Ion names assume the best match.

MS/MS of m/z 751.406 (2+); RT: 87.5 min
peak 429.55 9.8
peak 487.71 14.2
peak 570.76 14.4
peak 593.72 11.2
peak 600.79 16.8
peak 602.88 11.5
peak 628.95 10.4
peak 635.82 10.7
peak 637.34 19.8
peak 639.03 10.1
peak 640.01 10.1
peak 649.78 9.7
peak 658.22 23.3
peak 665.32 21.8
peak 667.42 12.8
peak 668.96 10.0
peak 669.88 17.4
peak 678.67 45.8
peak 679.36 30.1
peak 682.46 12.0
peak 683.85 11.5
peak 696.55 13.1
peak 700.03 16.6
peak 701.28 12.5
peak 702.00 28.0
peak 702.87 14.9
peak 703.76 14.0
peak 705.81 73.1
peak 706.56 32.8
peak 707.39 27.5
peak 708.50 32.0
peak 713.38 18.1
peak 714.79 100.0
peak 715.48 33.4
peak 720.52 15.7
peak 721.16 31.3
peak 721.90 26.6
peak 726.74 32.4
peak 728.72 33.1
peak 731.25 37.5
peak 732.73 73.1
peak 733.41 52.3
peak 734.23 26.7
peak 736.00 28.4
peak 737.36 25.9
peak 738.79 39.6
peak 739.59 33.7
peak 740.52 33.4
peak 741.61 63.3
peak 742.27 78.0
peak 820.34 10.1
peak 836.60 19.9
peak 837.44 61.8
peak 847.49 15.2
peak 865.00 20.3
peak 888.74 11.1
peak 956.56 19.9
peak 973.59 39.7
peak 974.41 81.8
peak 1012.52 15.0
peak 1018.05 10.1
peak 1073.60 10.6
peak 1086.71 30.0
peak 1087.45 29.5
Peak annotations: 637.34 is y5, 837.44 is y7, 974.41 is y8, 487.71 is y8++, 1087.45 is y9, 600.79 is y10++, 702.00 is y12++, 665.32 is b6, 1012.52 is b9, 820.34 is y7-NH3, 847.49 is b8-H2O, 742.27 is parent-H2O++
Suggested sequence: VSDILHSIFSSYK(+6.02)
Confidence in the match: secure, 99%
Modified residues: a heavy SILAC label on K13
Molecular formula: C63[13C]6H106N16O21
Cleavages seen: 7 of 12

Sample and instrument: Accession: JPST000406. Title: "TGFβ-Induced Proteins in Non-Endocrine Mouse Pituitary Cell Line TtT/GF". Origin (species): Mus musculus. The sample: strain: TtT/GF; material: cultured cells; silac mix: vehicle (light) and SB431542 TGFβ receptor I inhibitor (heavy); fraction: fraction 15. Digestion: trypsin. Run on LTQ Orbitrap. Low-resolution MS/MS; allow 0.5 m/z on fragment masses.